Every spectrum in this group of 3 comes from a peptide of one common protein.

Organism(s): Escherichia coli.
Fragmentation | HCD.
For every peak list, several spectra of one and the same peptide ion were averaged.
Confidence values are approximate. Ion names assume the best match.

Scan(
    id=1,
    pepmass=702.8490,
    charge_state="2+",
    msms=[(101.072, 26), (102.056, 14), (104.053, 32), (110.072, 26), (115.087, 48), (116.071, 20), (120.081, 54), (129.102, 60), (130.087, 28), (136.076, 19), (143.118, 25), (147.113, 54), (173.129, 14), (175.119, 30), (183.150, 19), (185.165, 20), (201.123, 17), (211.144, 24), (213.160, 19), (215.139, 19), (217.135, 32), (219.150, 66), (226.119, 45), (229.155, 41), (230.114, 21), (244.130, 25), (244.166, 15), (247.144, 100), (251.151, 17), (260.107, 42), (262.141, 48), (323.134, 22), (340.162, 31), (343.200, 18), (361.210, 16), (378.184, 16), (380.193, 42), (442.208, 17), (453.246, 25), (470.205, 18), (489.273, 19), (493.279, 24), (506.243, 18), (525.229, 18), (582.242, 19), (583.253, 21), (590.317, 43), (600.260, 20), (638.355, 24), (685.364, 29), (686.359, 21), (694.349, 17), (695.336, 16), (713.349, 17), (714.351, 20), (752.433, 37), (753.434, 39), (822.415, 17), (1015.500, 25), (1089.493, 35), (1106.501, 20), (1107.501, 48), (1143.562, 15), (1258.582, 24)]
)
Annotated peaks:
* 147.113 = y1 +K
* 262.141 = y2 +D
* 822.415 = y6
* 590.317 = y9++ +PFI
* 323.134 = b3 +Q[-17.0265]NP
* 470.205 = b4 +F
* 1015.500 = b8
* 1143.562 = b9 +Q
* 1258.582 = b10 +D
* 129.102 = y1-H2O
* 130.087 = y1-NH3
* 244.130 = y2-H2O
* 442.208 = a4
* 694.349 = precursor-NH3++
* 101.072 = imm Q
* 102.056 = imm E
* 120.081 = imm F
Sequence: Q[-17.0265]NPFIRFEQDK [very strong]

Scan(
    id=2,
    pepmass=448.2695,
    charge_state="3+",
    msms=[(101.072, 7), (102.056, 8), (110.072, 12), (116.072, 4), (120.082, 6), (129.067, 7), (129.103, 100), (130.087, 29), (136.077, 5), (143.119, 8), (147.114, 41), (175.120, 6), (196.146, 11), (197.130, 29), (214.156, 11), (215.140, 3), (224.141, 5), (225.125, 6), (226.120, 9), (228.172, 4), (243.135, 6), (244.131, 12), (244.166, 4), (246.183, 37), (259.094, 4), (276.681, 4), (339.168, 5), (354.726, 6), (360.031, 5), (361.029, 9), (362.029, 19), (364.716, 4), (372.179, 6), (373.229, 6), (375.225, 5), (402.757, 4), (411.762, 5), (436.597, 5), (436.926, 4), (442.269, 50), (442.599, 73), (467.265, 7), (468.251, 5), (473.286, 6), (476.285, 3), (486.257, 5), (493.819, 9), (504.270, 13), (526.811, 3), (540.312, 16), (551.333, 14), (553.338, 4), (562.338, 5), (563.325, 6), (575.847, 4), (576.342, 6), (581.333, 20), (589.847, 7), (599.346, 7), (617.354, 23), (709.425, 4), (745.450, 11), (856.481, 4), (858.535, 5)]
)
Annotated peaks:
* 147.114 = y1 +K
* 246.183 = y2 +V
* 375.225 = y3 +E
* 504.270 = y4 +E
* 617.354 = y5 +L
* 745.450 = y6 +K
* 373.229 = y6++
* 858.535 = y7 +I
* 493.819 = y8++ +K
* 551.333 = y9++ +D
* 129.103 = y1-H2O
* 130.087 = y1-NH3
* 228.172 = y2-H2O
* 486.257 = y4-H2O
* 599.346 = y5-H2O
* 364.716 = y6-NH3++
* 224.141 = b2-H2O
* 225.125 = b2-NH3
* 339.168 = b3-H2O
* 467.265 = b4-H2O
* 468.251 = b4-NH3
* 581.333 = b5-NH3
* 709.425 = b6-NH3
* 354.726 = b6-H2O++
* 411.762 = b7-NH3++
* 476.285 = b8-NH3++
* 540.312 = b9-H2O++
* 589.847 = b10-H2O++
* 101.072 = a1
* 214.156 = a2
* 442.269 = precursor-H2O+++
* 442.599 = precursor-NH3+++
* 215.140 = internal-LE-CO
* 243.135 = internal-LE
* 244.131 = internal-DK
* 259.094 = internal-EE
* 372.179 = internal-LEE
* 102.056 = imm E
Sequence: QIDKIKLEEVK [very strong]

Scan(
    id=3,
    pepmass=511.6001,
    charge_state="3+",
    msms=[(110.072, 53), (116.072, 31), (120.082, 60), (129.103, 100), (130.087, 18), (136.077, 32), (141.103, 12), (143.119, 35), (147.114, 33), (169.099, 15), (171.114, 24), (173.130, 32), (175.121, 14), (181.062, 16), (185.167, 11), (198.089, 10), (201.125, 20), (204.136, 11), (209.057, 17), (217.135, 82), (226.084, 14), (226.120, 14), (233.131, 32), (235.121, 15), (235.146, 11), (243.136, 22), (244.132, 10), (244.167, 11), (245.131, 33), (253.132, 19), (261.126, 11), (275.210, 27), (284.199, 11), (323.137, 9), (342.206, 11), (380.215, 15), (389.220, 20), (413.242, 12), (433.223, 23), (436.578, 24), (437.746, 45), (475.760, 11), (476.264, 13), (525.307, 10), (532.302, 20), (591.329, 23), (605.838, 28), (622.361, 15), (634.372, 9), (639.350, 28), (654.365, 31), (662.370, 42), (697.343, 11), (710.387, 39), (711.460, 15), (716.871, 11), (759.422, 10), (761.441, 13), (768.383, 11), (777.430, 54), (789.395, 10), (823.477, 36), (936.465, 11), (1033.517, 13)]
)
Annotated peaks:
* 147.114 = y1 +K
* 275.210 = y2 +K
* 475.760 = y7++
* 532.302 = y8++ +I
* 605.838 = y9++ +F
* 654.365 = y10++ +P
* 436.578 = y10+++
* 226.084 = b2 +Q[-17.0265]N
* 323.137 = b3 +P
* 129.103 = y1-H2O
* 130.087 = y1-NH3
* 209.057 = b2-NH3
* 198.089 = a2
* 120.082 = imm F
Sequence: Q[-17.0265]NPFIRFEQDKK [very strong]

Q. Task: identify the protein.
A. Probable ATP-binding protein YbiT (ybiT, P0A9U3).

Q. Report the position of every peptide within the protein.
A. QIDKIKLEEVK (288-298), QNPFIRFEQDK (303-313), QNPFIRFEQDKK (303-314).

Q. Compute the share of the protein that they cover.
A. 23/530 residues (4%).